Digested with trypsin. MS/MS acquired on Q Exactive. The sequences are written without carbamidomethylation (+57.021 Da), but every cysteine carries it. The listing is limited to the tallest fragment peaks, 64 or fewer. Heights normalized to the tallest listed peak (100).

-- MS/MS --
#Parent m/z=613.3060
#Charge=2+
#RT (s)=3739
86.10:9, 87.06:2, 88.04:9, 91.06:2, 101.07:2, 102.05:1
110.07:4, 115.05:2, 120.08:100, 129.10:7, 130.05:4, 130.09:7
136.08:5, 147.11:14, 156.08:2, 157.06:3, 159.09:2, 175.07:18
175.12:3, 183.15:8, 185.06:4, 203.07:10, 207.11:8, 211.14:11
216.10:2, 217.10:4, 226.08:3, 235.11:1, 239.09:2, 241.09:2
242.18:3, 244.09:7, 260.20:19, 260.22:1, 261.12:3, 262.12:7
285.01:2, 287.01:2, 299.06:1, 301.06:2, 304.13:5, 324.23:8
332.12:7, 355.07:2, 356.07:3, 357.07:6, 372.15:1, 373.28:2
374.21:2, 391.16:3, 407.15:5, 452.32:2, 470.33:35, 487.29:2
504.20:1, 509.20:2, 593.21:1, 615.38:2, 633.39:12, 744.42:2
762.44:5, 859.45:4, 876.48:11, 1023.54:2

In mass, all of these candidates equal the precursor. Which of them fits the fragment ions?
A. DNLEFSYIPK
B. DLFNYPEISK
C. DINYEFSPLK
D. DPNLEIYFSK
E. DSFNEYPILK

E, i.e. DSFNEYPILK. Matched fragment ions of the b and y series: 1 for A, 1 for B, 2 for C, 1 for D and 10 for E.

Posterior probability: 0.99
Matched peaks: 147.11 [y1]; 260.20 [y2]; 373.28 [y3]; 470.33 [y4]; 633.39 [y5]; 762.44 [y6]; 876.48 [y7]; 1023.54 [y8]; 203.07 [b2]; 593.21 [b5]; 129.10 [y1-18]; 130.09 [y1-17]; 242.18 [y2-18]; 452.32 [y4-18]; 859.45 [y7-17]; 185.06 [b2-18]; 332.12 [b3-18]; 88.04 [a1]; 175.07 [a2]; 183.15 [internal PI-28]; 207.11 [internal SF-28]; 211.14 [internal PI]; 216.10 [internal NE-28]; 217.10 [internal SF-18]; 226.08 [internal NE-18]; 235.11 [internal SF]; 244.09 [internal NE]; 261.12 [internal YP]; 262.12 [internal FN]; 324.23 [internal PIL]; 374.21 [internal YPI]; 391.16 [internal FNE]; 407.15 [internal NEY]; 487.29 [internal YPIL]; 86.10 [imm L/I]; 87.06 [imm N]; 102.05 [imm E]; 120.08 [imm F]; 136.08 [imm Y]